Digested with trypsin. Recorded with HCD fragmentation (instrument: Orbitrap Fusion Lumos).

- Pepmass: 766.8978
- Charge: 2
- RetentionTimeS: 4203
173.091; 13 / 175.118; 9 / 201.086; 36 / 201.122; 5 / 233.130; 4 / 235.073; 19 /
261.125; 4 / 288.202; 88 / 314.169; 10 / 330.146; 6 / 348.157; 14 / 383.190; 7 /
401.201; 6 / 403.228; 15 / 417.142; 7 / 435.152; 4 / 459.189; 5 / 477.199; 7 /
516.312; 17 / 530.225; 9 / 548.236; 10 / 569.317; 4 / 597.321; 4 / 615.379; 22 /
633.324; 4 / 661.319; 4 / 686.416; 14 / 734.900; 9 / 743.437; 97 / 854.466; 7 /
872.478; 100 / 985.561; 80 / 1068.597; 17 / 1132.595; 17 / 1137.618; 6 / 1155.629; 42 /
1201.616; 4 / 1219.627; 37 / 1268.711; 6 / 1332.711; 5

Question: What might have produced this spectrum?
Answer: AEISM[+15.9949]LEGAVLDIR
Probability: 0.99

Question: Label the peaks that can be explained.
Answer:
| m/z | ion |
|---|---|
| 173.091 | a2 |
| 175.118 | y1 |
| 201.086 | b2 |
| 201.122 | int. IS |
| 233.130 | int. M[+15.9949]L-CO |
| 235.073 | int. SM[+15.9949] |
| 261.125 | int. M[+15.9949]L |
| 288.202 | y2 |
| 314.169 | b3 |
| 330.146 | int. ISM[+15.9949]-H2O |
| 348.157 | int. ISM[+15.9949] |
| 383.190 | b4-H2O |
| 401.201 | b4 |
| 403.228 | y3 |
| 477.199 | int. EISM[+15.9949] |
| 516.312 | y4 |
| 530.225 | b5-H2O |
| 548.236 | b5 |
| 597.321 | b6-CH4SO |
| 615.379 | y5 |
| 633.324 | a6 |
| 661.319 | b6 |
| 686.416 | y6 |
| 734.900 | parent-CH4SO(2+) |
| 743.437 | y7 |
| 854.466 | y8-H2O |
| 872.478 | y8 |
| 985.561 | y9 |
| 1068.597 | y10-CH4SO |
| 1132.595 | y10 |
| 1155.629 | y11-CH4SO |
| 1201.616 | y11-H2O |
| 1219.627 | y11 |
| 1268.711 | y12-CH4SO |
| 1332.711 | y12 |